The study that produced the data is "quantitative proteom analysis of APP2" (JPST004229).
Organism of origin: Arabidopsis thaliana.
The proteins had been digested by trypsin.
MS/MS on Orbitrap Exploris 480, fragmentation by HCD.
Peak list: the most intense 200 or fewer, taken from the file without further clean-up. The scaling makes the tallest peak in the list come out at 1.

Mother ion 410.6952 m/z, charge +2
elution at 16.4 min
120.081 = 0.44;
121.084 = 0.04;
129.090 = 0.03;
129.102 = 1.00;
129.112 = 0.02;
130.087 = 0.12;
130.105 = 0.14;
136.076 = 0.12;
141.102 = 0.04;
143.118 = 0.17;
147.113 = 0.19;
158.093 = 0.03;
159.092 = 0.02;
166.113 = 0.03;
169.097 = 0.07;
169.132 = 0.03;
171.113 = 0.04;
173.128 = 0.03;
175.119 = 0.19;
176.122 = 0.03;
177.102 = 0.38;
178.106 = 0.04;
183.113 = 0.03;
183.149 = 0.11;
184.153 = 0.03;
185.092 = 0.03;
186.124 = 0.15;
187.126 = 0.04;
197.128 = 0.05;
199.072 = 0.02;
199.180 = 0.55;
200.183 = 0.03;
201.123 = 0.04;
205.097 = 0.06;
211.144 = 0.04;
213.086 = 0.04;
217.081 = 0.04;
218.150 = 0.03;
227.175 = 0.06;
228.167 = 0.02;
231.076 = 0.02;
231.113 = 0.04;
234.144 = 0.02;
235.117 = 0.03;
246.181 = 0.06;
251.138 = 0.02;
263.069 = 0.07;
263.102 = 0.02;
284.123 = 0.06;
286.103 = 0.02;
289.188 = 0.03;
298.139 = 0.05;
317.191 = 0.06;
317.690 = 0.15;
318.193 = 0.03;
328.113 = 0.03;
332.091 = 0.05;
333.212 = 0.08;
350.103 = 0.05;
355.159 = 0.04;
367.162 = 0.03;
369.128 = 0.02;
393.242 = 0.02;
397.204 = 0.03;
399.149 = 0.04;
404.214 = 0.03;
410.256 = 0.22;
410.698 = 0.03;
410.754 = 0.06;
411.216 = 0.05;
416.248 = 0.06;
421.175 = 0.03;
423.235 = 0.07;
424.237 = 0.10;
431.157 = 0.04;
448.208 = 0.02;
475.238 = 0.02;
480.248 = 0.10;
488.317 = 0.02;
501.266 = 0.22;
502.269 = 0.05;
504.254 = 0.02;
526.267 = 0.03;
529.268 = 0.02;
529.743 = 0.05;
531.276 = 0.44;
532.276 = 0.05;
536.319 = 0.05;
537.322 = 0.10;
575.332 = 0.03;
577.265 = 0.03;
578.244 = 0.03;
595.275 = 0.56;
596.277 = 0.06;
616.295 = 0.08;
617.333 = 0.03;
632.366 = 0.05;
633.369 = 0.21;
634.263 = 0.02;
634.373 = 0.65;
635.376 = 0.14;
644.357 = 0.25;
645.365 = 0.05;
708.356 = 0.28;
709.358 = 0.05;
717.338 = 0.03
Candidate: GFDPDAAK
Match probability: 0.99
Modifications: none
Formula: C36H53N9O13
Share of listed intensity explained: 29%
Bonds covered: 6 of 7
Order taken from the database: G1-F2
Assigned peaks: 120.081: F immonium; 121.084: F immonium 13C; 129.102: y1-H2O; 130.087: y1-NH3; 130.105: y1-H2O 13C; 147.113: y1; 177.102: a2; 178.106: a2 13C; 201.123: y2-NH3; 205.097: b2; 218.150: y2; 251.138: y5²⁺; 289.188: y3; 404.214: y4; 410.698: precursor²⁺; 501.266: y5; 502.269: y5 13C; 616.295: y6